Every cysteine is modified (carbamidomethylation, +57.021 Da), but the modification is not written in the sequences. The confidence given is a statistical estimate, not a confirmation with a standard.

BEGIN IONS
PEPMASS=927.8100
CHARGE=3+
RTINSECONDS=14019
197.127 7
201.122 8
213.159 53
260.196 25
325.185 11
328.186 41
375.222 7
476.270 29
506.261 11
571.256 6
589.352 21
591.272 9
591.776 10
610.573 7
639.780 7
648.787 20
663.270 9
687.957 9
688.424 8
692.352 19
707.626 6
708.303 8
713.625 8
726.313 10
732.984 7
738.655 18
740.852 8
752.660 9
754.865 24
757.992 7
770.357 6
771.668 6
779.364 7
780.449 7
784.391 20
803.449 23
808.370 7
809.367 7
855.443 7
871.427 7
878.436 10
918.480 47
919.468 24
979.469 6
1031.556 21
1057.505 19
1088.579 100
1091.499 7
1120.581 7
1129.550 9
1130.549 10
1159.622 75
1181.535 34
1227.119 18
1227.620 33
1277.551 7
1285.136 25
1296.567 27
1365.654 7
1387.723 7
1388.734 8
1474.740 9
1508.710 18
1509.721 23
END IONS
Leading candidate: LVDPLNMHVTWSDIAGLDDVITDLK selected as M+1 (very likely)
PTMs: none; Monoisotopic mass: 2779.4102 Da; Explained intensity: 59%; Backbone bonds with an ion: 16 of 24; Observed mass: 2780.408 Da (M+1 peak)
Marked peaks:
* 260.196 = y2
* 375.222 = y3
* 476.270 = y4
* 589.352 = y5
* 688.424 = y6
* 803.449 = y7
* 918.480 = y8
* 1031.556 = y9
* 1088.579 = y10
* 1159.622 = y11
* 1387.723 = y13
* 1474.740 = y14
* 1227.119 = y22++
* 213.159 = b2
* 328.186 = b3
* 1120.581 = b10
* 1508.710 = b13
* 754.865 = b13++
* 201.122 = int. VT
* 325.185 = int. PLN
* 692.352 = int. PLNMHV
* 1227.620 = y22++ 13C
* 1388.734 = y13 13C
* 1509.721 = b13 13C

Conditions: The biological source of the sample is Homo sapiens. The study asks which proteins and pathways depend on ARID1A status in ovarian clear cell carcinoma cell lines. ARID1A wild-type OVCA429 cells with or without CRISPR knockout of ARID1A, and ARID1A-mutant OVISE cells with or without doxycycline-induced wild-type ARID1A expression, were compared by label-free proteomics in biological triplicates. The sample: material: cultured cells; medium: RPMI 1640 with 10% fetal calf serum. Precursors were fragmented using HCD.